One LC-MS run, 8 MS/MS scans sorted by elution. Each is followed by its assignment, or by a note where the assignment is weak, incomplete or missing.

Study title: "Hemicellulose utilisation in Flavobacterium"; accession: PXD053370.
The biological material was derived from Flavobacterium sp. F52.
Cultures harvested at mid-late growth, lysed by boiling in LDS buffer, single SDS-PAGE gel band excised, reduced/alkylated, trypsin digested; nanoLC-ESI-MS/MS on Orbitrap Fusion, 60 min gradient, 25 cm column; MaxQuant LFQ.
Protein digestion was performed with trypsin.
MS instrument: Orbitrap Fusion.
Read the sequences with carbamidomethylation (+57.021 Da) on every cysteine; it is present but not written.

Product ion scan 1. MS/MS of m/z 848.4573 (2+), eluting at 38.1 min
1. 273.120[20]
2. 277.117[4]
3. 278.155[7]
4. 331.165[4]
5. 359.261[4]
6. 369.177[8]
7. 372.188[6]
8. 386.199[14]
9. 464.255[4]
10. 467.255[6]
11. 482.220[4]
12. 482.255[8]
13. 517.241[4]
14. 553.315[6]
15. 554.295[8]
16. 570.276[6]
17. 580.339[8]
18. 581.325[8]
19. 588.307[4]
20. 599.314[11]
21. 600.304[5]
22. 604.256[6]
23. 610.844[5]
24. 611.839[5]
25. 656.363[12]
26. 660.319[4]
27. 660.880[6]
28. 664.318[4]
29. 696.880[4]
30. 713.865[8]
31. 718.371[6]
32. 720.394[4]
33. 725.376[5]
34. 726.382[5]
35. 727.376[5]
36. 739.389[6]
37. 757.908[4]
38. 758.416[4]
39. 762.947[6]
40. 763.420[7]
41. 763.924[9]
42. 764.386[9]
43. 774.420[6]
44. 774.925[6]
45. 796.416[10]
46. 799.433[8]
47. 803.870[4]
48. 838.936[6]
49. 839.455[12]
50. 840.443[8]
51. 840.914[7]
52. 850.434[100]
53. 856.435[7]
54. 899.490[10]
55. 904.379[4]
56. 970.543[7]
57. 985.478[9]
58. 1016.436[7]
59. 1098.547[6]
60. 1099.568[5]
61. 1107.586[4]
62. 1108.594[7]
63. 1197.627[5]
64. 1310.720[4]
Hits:
1. GNTILVIEHNMDVIK | high, 98%
Bond coverage: 7 of 14 | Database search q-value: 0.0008
Interpreted peaks: 273.120 [b3], 386.199 [b4], 839.455 [precursor-H2O 2+], 599.314 [y10 2+], 985.478 [y8], 482.255 [b5-NH3], 580.339 [b6-H2O], 581.325 [b6-NH3], 369.177 [b4-NH3], 856.435 [y7], 1098.547 [y9], 1197.627 [y10], 1310.720 [y11], 660.319 [b12-H2O 2+], 359.261 [y3], 588.307 [y5-NH3]
Probable second peptide in the scan: FPMVLHAPENIGLTR (2+), giving 725.376 [b6], 796.416 [b7], 899.490 [y8], 1107.586 [y10]

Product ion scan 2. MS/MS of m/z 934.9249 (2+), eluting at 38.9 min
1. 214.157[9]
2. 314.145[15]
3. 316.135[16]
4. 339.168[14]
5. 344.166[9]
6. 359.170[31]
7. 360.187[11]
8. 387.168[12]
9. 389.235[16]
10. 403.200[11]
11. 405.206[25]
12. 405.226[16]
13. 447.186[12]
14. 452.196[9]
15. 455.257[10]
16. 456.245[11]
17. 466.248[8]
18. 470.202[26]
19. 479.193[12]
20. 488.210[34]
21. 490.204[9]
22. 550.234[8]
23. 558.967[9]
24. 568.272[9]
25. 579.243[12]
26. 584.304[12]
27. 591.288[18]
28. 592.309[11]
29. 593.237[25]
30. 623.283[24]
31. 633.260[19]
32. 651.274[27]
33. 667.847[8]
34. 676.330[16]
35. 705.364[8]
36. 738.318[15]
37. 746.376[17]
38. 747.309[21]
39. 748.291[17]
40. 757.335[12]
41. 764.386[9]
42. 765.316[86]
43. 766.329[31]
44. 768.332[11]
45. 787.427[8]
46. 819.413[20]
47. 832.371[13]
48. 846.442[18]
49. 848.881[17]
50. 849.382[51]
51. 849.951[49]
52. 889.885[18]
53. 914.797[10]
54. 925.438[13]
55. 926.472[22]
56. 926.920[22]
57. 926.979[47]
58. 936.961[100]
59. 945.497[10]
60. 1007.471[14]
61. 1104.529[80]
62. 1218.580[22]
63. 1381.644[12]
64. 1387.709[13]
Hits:
1. TAWEYNPSTDLWTER | high, 99%
Bond coverage: 9 of 14 | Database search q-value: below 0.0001
Interpreted peaks: 765.316 [b6], 1104.529 [y9], 488.210 [b4], 359.170 [b3], 651.274 [b5], 470.202 [b4-H2O], 593.237 [int(WEYN)], 405.206 [y3], 623.283 [a5], 1218.580 [y10], 747.309 [b6-H2O], 819.413 [y6], 633.260 [b5-H2O], 591.288 [y4], 748.291 [b6-NH3], 848.881 [y13 2+], 1007.471 [y8], 1381.644 [y11], 479.193 [int(WEY)], 387.168 [int(AWE)]

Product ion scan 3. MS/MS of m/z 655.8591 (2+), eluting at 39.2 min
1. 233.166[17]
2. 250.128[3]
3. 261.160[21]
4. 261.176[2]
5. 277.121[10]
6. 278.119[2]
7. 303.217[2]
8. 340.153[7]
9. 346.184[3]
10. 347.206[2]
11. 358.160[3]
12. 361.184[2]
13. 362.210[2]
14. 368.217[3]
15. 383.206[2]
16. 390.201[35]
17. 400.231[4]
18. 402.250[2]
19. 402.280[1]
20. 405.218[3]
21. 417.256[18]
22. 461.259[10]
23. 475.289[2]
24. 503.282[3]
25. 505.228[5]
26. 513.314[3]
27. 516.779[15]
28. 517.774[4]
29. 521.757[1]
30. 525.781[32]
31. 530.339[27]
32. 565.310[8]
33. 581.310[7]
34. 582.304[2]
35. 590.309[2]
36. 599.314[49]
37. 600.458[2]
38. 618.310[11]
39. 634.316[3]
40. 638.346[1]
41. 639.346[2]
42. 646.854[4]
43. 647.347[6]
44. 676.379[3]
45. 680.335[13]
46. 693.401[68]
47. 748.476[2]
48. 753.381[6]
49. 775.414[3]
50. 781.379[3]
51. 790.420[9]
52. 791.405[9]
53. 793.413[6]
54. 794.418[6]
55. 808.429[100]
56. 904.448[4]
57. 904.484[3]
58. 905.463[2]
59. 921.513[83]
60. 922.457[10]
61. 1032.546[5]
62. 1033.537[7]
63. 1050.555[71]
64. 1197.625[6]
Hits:
1. FLEKKFEQNK | medium, 75%
2. LFEKKFEQNK | very low, 10%
These differ by one swap of neighbours.
Interpreted peaks for the leading candidate: 921.513 [y7], 1050.555 [b8], 390.201 [b3], 525.781 [b8 2+], 261.160 [b2], 233.166 [a2], 516.779 [b8-H2O 2+], 461.259 [y7 2+], 1033.537 [b8-NH3], 647.347 [precursor-NH3 2+], 793.413 [y6], 794.418 [y6 iso1], 1032.546 [b8-H2O], 646.854 [precursor-H2O 2+], 904.484 [b7-H2O], 775.414 [y6-H2O], 905.463 [b7-NH3], 362.210 [a3]

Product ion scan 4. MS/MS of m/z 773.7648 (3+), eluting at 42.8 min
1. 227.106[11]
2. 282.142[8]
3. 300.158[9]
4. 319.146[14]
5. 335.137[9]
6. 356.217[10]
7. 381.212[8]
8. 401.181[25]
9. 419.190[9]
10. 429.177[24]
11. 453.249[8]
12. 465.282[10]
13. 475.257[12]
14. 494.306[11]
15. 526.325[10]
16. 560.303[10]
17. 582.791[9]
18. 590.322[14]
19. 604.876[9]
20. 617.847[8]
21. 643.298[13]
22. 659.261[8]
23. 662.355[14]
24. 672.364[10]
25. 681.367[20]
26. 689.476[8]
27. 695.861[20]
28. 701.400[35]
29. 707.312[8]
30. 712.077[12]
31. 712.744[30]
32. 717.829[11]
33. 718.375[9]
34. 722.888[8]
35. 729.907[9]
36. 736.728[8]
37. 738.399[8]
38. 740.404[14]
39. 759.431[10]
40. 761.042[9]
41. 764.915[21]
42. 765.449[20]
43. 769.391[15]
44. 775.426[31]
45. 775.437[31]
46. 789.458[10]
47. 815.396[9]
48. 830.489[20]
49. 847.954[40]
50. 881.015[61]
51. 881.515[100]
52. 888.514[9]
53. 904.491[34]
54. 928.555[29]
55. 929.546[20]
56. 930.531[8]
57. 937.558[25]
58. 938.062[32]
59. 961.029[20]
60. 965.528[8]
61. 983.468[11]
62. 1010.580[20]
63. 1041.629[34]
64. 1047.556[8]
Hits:
1. EAVVLLSQIESTDKELYLLR | fairly high, 90%
Bond coverage: 5 of 19 | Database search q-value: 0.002
Interpreted peaks: 847.954 [y14 2+], 904.491 [y15 2+], 961.029 [y16 2+], 1010.580 [y17 2+], 740.404 [y12 2+], 494.306 [b5-H2O], 789.458 [y6-NH3], 300.158 [b3], 282.142 [b3-H2O], 381.212 [b4-H2O]

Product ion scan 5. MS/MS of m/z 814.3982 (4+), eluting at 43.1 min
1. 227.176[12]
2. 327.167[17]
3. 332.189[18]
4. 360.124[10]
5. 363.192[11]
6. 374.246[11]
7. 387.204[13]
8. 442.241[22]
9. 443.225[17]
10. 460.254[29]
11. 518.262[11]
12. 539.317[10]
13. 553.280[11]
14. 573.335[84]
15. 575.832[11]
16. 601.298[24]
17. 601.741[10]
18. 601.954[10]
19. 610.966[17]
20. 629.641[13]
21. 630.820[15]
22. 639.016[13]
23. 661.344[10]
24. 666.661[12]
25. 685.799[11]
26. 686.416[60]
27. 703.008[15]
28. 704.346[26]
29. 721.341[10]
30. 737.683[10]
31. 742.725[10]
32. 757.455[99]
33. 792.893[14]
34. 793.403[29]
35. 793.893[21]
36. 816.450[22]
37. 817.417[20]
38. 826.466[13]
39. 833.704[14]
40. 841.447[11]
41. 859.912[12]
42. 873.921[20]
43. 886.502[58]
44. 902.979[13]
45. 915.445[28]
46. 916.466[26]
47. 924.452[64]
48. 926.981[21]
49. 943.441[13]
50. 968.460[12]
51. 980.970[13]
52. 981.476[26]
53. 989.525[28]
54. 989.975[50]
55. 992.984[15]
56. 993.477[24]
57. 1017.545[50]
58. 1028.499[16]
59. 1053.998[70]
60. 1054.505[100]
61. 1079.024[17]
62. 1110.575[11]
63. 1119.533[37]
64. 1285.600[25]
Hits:
1. FLLIHGSGDDNVHVQNTMQMMEALIQANK | fairly high, 90%
Bond coverage: 12 of 28 | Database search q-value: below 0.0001
Interpreted peaks: 1054.505 [b19 2+ iso1], 757.455 [y7], 573.335 [y5], 1053.998 [b19 2+], 924.452 [b17 2+], 686.416 [y6], 886.502 [y8], 989.975 [b18 2+], 1017.545 [y9], 1119.533 [b20 2+], 460.254 [y4], 915.445 [b17-H2O 2+], 981.476 [b18-NH3 2+], 704.346 [y12 2+], 442.241 [y4-H2O], 873.921 [b16 2+], 332.189 [y3], 443.225 [y4-NH3], 703.008 [b19 3+], 980.970 [b18-H2O 2+], 227.176 [int(LL)], 374.246 [b3]

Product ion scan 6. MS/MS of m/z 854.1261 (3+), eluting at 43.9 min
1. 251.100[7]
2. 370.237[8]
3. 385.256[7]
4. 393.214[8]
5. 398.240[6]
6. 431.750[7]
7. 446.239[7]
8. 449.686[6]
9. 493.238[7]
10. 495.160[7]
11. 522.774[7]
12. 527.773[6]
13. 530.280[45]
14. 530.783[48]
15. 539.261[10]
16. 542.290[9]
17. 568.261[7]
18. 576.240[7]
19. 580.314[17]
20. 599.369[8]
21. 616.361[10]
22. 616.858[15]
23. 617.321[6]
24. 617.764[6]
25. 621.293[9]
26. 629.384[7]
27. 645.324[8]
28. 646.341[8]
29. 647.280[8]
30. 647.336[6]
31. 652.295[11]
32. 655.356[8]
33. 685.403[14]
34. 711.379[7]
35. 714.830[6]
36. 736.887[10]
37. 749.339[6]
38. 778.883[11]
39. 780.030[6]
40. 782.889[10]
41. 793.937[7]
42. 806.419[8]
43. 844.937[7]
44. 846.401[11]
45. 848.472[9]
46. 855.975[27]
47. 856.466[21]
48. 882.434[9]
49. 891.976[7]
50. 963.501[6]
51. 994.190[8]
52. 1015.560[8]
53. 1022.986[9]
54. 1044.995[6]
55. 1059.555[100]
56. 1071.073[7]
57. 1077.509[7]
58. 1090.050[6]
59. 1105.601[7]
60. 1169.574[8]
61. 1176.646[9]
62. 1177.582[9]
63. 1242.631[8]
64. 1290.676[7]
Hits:
1. IIGEGLTYDDVLLVPNYSNVLPR | low, 60%
Interpreted peaks: 1059.555 [y9], 530.783 [y9 2+ iso1], 530.280 [y9 2+], 685.403 [y6], 848.472 [y7], 576.240 [int(PNYSN)], 1077.509 [b10], 385.256 [y3]

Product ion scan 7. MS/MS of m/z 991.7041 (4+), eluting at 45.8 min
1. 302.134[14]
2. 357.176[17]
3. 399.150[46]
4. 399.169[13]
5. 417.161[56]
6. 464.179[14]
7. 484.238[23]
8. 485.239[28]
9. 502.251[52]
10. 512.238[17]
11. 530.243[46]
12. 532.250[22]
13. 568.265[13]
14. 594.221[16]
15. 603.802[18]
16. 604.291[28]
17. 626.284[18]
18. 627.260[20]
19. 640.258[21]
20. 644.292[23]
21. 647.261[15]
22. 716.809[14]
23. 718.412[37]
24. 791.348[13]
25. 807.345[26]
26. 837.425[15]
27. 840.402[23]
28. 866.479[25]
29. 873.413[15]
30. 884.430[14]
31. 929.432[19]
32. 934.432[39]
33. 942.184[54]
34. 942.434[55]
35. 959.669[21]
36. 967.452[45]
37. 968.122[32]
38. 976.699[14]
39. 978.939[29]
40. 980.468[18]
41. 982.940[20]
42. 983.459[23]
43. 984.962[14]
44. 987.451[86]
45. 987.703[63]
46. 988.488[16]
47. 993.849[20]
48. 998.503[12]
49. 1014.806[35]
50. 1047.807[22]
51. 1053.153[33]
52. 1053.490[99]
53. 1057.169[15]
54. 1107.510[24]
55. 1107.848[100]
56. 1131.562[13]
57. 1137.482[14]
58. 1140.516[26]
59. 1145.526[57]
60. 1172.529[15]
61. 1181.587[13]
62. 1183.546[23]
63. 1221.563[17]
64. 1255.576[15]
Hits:
1. EATDINYDAAVNYMLDHIETMSIFAGTHNELSSYK | fairly high, 90%
Bond coverage: 12 of 34 | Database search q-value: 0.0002
Interpreted peaks: 1053.490 [y28 3+ iso1], 987.451 [precursor-NH3 4+], 987.703 [precursor-NH3 4+ iso1], 1145.526 [y30 3+], 417.161 [b4], 502.251 [a5], 399.150 [b4-H2O], 530.243 [b5], 967.452 [y25 3+], 934.432 [y24 3+], 1014.806 [y27 3+], 1053.153 [y28 3+], 1140.516 [b20 2+], 807.345 [b7], 1107.510 [y29 3+], 644.292 [b6], 840.402 [y7], 484.238 [y4], 627.260 [b6-NH3], 626.284 [b6-H2O], 512.238 [b5-H2O], 1221.563 [y32 3+], 357.176 [int(NEL)], 884.430 [y16-H2O 2+], 302.134 [b3], 464.179 [int(NYDA)], 568.265 [y10 2+]

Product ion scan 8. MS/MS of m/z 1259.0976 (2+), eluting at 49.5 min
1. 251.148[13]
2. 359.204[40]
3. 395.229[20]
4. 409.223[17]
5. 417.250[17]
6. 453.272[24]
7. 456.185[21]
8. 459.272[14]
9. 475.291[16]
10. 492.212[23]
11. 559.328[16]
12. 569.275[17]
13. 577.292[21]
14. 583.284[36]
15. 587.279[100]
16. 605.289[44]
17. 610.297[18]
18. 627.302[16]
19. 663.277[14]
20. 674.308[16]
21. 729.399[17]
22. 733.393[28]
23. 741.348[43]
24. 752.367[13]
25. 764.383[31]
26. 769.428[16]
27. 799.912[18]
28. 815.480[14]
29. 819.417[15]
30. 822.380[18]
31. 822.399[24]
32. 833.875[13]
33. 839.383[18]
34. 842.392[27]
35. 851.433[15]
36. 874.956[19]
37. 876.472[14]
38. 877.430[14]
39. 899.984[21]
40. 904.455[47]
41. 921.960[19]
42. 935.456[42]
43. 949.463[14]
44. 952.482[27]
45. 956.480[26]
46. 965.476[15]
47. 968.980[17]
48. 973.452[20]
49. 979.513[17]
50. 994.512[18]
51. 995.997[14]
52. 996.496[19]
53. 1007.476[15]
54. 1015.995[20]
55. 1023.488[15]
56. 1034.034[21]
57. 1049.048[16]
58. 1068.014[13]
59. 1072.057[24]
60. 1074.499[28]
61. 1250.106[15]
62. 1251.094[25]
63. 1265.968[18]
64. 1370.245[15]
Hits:
1. ENFTISFINTIYTMTSASSSFR | fairly high, 90%
Bond coverage: 10 of 21 | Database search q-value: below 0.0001
Interpreted peaks: 587.279 [b5-H2O], 904.455 [y16-H2O 2+], 605.289 [b5], 741.348 [y7], 935.456 [b8-NH3], 583.284 [y5], 1074.499 [y10], 952.482 [b8], 842.392 [y8], 492.212 [b4], 973.452 [y9], 822.380 [b7-NH3], 839.383 [b7], 409.223 [y3], 674.308 [b6-H2O], 1250.106 [precursor-H2O 2+]